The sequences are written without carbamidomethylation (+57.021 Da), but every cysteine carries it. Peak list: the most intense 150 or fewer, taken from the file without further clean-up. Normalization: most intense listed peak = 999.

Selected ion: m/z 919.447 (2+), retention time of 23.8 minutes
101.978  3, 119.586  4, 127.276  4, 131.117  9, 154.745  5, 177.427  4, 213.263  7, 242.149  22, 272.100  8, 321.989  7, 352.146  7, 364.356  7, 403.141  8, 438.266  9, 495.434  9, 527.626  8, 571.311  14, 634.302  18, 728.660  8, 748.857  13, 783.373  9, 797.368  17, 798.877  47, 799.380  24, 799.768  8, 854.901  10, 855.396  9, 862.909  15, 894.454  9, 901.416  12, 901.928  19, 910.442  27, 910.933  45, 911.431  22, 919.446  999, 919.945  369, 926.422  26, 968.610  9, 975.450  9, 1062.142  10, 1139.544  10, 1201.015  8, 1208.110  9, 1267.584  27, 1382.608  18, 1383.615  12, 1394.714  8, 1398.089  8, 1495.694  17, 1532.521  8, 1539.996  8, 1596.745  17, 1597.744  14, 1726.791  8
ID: IQTLDQNVEYNGCRK
Match probability: 0.99
PTMs: only the fixed ones
Molecular formula: C76H124N24O27S
Calculated monoisotopic mass: 1836.8788 Da
Share of listed intensity explained: 87%
Measured neutral mass: 1836.879 Da
Residues the ladder does not order: N7-V8, N11-K15
Fragment matches: 242.149 b2 | 438.266 b4-H2O | 571.311 b5 | 634.302 y5 | 797.368 y6 | 798.877 y13++ | 799.380 y13++ M+1 | 862.909 y14++ | 894.454 b8-H2O | 910.442 precursor-H2O++ | 910.933 precursor-NH3++ | 911.431 precursor-NH3++ M+1 | 919.446 precursor++ | 919.945 precursor++ M+1 | 926.422 y7 | 1139.544 y9 | 1267.584 y10 | 1382.608 y11 | 1383.615 y11 M+1 | 1495.694 y12 | 1596.745 y13 | 1597.744 y13 M+1

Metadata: Recorded for this sample: run type: standard. Tandem mass spectra were obtained by HCD. No biological sample was used; the peptides were synthesised.